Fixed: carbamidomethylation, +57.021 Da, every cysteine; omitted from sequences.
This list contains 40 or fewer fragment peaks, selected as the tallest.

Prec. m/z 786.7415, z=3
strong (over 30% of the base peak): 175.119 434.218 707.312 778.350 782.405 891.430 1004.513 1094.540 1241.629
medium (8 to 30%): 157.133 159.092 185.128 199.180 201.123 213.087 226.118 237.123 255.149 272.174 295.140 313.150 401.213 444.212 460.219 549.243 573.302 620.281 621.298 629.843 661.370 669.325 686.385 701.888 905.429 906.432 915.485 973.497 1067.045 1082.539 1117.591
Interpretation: ALGSDPAGIPSQFILIASADGAMR (99%)
PTMs: none | Elemental formula: C103H168N28O33S | Precursor error: -1.0 ppm | Explained intensity: 78% | Cleavages seen: 14 of 23 | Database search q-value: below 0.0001 | Taxon: Ruegeria pomeroyi | Measured neutral mass: 2357.203 Da
Peak assignments: 157.133 [a2+], 175.119 [y1+], 185.128 [b2+], 213.087 [internal DP], 226.118 [internal PAG], 295.140 [internal PSQ-H2O], 313.150 [internal PSQ], 434.218 [y4+], 444.212 [b5+], 460.219 [internal PSQF], 549.243 [y5+], 573.302 [internal PSQFI], 620.281 [y6+], 669.325 [b8+], 686.385 [internal PSQFIL], 707.312 [y7+], 778.350 [y8+], 782.405 [b9+], 891.430 [y9+], 1004.513 [y10+], 1094.540 [b12+], 1117.591 [y11+], 1241.629 [b13+]

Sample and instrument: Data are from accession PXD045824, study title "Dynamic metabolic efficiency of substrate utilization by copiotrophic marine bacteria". The study's record names Alteromonas macleodii and Ruegeria pomeroyi DSS-3. Experimental condition: strain: DSS-3; material: cells; medium: acetate. Protease: trypsin. The measurements were made on Orbitrap Fusion.